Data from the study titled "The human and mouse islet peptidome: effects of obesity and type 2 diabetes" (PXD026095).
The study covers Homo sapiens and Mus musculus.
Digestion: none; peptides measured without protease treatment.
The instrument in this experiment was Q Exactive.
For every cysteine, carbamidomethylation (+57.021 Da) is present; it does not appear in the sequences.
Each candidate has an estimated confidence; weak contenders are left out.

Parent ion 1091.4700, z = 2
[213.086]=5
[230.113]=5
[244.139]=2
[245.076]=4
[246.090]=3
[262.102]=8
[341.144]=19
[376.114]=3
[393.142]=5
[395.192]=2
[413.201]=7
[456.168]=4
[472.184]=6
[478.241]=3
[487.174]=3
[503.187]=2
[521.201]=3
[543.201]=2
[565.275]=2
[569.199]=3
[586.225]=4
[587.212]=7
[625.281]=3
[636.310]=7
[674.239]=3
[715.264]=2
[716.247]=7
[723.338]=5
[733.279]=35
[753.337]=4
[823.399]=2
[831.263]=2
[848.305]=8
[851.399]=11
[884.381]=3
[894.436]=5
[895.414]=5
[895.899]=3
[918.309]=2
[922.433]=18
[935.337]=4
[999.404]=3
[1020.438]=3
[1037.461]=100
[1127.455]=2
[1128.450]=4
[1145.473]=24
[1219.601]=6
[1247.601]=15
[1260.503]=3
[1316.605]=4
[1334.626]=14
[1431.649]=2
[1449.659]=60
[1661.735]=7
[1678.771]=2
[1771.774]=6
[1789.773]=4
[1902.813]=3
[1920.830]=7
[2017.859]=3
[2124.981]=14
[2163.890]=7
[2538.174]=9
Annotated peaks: 262.102: y2 +NE | 393.142: y3 +M | 521.201: y4 +Q | 733.279: y6 +PD | 848.305: y7 +D | 935.337: y8 +S | 1145.473: y10 +PL | 1260.503: y11 +D | 244.139: b2 +SR | 478.241: b4 +SF | 565.275: b5 +S | 636.310: b6 +A | 723.338: b7 +S | 851.399: b8 +Q | 922.433: b9 +A | 1037.461: b10 +D | 1247.601: b12 +PL | 1334.626: b13 +S | 1449.659: b14 +D | 1661.735: b16 +PD | 1789.773: b17 +Q | 1920.830: b18 +M | 245.076: y2-NH3 | 376.114: y3-NH3 | 503.187: y4-H2O | 715.264: y6-H2O | 716.247: y6-NH3 | 918.309: y8-NH3 | 1127.455: y10-H2O | 1128.450: y10-NH3 | 1020.438: b10-NH3 | 1316.605: b13-H2O | 1431.649: b14-H2O | 1771.774: b17-H2O | 1902.813: b18-H2O | 2017.859: b19-NH3 | 823.399: a8 | 894.436: a9 | 1219.601: a12 | 213.086: internal DP | 246.090: internal MN | 341.144: internal PDQ | 413.201: internal DPLS | 456.168: internal DPDQ | 472.184: internal PDQM | 586.225: internal PDQMN | 625.281: internal PLSDPD
Top candidate: SRSFSASQADPLSDPDQMNE, almost certain
Monoisotopic mass: 2180.9280 Da; Mass error: -1.2 ppm; Share of listed intensity explained: 85%; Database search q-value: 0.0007; Source protein: Pro-glucagon (GCG, P01275); Residues: 30-49; Measured neutral mass: 2180.925 Da